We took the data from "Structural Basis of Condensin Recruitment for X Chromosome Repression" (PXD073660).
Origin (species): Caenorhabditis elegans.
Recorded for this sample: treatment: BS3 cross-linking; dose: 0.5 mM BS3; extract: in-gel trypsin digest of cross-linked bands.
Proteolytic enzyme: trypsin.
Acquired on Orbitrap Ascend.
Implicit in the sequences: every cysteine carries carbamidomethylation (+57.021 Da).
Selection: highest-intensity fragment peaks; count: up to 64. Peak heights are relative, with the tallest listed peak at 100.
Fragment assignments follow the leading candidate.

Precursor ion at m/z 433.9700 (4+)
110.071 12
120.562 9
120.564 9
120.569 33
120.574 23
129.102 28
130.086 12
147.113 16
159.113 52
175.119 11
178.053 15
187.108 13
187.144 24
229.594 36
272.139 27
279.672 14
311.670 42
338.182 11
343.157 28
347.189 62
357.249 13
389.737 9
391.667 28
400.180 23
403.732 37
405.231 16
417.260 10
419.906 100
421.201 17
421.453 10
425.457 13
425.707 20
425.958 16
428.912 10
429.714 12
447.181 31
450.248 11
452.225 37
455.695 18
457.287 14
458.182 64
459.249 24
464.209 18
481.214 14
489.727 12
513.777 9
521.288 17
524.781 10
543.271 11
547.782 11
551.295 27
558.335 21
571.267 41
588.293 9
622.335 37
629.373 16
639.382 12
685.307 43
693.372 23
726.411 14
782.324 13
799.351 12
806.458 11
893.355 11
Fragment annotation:
129.102: y1-H2O
130.086: y1-NH3
147.113: y1
229.594: b3 2+
279.672: y5-CH4SO 2+
311.670: y5 2+
338.182: y6-H2O 2+
343.157: b2
347.189: y6 2+
391.667: b6-NH3 2+
400.180: b6 2+
403.732: y7 2+
429.714: precursor-NH3 4+
450.248: y3
455.695: b7-NH3 2+
457.287: y4-CH4SO
458.182: b3
459.249: y8-NH3 2+
464.209: b7 2+
521.288: y4
524.781: y9 2+
543.271: a4
558.335: y5-CH4SO
571.267: b4
622.335: y5
629.373: y6-CH4SO
685.307: b5
693.372: y6
782.324: b6-NH3
799.351: b6
806.458: y7
Likeliest peptide: [Delta:H(2)C(2)]-CRDLNNQLATAM[Oxidation]RK (confidence 0.80)